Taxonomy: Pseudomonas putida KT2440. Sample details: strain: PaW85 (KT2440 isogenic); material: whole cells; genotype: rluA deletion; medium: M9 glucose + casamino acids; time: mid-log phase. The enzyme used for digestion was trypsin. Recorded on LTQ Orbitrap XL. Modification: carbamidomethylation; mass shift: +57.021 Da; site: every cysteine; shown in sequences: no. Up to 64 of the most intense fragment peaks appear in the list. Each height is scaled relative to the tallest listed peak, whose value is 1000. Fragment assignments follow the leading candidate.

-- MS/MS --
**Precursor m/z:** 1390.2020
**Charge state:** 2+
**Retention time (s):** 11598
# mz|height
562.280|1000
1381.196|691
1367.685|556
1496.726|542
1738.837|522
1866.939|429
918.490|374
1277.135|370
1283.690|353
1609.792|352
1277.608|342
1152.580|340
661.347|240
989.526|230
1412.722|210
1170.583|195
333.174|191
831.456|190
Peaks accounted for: {"333.17": "y3 +GEK", "562.28": "y5 +TQ", "661.35": "y6 +V", "831.46": "y8 +GL", "918.49": "y9 +S", "989.53": "y10 +A", "1152.58": "y11 +Y", "1367.69": "y13 +SQ", "1496.73": "y14 +E", "1609.79": "y15 +I", "1738.84": "y16 +E", "1866.94": "y17 +K", "1277.14": "y24^2+", "1170.58": "b11", "1283.69": "b12 +I", "1412.72": "b13 +E", "1381.20": "precursor-18^2+"}
Ranked matches:
* IIGNATDEVKEIESQYASGLVTQGEK: confident
Modified residues: none | Theoretical neutral mass: 2778.3923 Da | Matched intensity: 95% | Backbone bonds with an ion: 13 of 25 | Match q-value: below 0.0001 | From protein: DNA-directed RNA polymerase subunit beta' (rpoC, Q88QP1) | Position in protein: 653-678 | Organism: Pseudomonas putida | Measured neutral mass: 2778.389 Da